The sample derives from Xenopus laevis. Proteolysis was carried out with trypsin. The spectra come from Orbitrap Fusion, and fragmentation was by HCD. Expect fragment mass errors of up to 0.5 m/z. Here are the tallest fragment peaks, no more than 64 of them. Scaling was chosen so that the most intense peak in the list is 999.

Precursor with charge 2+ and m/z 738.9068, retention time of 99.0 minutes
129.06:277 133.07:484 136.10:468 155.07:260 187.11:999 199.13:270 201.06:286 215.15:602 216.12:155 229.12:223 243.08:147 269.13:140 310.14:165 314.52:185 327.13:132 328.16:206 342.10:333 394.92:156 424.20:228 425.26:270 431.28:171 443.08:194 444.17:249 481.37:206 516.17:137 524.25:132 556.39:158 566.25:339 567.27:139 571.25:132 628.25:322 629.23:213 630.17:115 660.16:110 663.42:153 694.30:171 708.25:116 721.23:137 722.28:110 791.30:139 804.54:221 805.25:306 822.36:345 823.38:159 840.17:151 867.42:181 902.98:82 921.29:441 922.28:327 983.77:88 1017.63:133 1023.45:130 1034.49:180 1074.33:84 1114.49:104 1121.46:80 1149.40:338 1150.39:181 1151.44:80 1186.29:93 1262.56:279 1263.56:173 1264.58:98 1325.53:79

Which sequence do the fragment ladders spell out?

The 2+ precursor ion, m/z 738.9068, has neutral mass 1475.799 Da.

The y ladder begins at 19.018 (water plus a proton) and is read from the C-terminus:
y 424.20: +405.18 = unidentified residues
y 566.25: +142.05 = perhaps A + A
y 694.30: +128.05 = K/Q
y 822.36: +128.06 = K/Q
y 921.29: +98.93 = V
y 1034.49: +113.20 = L/I
y 1149.40: +114.91 = D
y 1262.56: +113.16 = L/I
End of the y ladder to MH+: 214.25 = a gap consistent with D + V, or L/I + T

Starting from a proton (1.007), the b series reads from the N-terminus:
b2 215.15: +214.14 = a gap consistent with D + V, or L/I + T
b3 328.16: +113.01 = L/I
b4 443.08: +114.92 = D
b5 556.39: +113.31 = L/I

From these steps alone: [214.14 Da]LDLV(K/Q)(K/Q)[142.05 Da][405.18 Da]. Mass does not tell L from I, so L stands for either.

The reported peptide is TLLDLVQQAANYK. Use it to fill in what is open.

- TL: calculated 214.132, observed 214.14
- AA: calculated 142.074, observed 142.05
- NYK: calculated 405.201, observed 405.18
The whole peptide comes to 1475.798 Da, against 1475.799 measured.

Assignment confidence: 0.99
What each peak is: 187.11 (a2+); 215.15 (b2+); 136.10 (imm(Y)); 921.29 (y8+); 822.36 (y7+); 566.25 (y5+); 1149.40 (y10+); 922.28 (y8+ M+1); 1262.56 (y11+); 129.06 (y1-H2O+); 425.26 (b4-H2O+); 424.20 (y3+); 328.16 (b3+); 443.08 (b4+); 1150.39 (y10+ M+1); 1034.49 (y9+); 1263.56 (y11+ M+1); 694.30 (y6+); 310.14 (y2+ or b3-H2O+); 823.38 (y7+ M+1); 556.39 (b5+); 567.27 (y5+ M+1)